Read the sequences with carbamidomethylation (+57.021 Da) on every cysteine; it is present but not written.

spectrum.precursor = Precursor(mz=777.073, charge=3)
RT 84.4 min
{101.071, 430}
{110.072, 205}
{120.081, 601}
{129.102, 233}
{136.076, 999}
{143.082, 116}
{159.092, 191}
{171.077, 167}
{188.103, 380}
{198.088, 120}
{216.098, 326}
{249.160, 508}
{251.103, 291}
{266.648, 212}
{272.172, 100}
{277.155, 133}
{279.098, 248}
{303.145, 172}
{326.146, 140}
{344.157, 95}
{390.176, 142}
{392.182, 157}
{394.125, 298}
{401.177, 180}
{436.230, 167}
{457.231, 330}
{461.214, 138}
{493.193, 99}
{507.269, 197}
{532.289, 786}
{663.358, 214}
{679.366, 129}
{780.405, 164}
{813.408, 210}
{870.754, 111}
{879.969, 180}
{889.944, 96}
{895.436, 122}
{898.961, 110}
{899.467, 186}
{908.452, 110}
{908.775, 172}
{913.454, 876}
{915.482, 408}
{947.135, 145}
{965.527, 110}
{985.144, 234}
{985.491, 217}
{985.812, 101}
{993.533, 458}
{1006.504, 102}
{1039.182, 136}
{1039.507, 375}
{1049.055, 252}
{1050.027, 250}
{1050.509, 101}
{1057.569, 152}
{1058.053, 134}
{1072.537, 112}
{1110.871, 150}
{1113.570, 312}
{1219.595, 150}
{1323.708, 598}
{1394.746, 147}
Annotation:
303.145	y2 +HF
390.176	y3 +S
461.214	y4 +A
913.454	y8
457.231	y8(2+)
1113.570	y10 +SL
1323.708	y12 +PI
1394.746	y13 +A
879.969	y17(2+)
915.482	y18(2+) +A
993.533	y20(2+) +GV
1057.569	y21(2+) +Q
216.098	b2 +NT
344.157	b3 +Q
401.177	b4 +G
1006.504	b11
895.436	y8-H2O
1049.055	y21-NH3(2+)
198.088	b2-H2O
326.146	b3-H2O
780.405	b9-H2O
188.103	a2
101.071	Q immonium
110.072	H immonium
120.081	F immonium
Candidate: NTQGVAGLGHAPISLPNQLASHF (99%)
Mods: none; Chemical formula: C103H161N31O31; Matched intensity: 45%; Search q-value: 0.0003; Termini: one end was not made by the enzyme; Residues the ladder does not order: N1-T2, G7-H10, P12-I13, S14-L15, P16-L19, H22-F23

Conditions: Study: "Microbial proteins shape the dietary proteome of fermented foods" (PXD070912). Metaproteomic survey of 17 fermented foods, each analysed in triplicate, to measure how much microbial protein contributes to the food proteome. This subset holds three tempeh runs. Proteins were cut into peptides with trypsin. Acquired on Orbitrap Exploris 480 with HCD.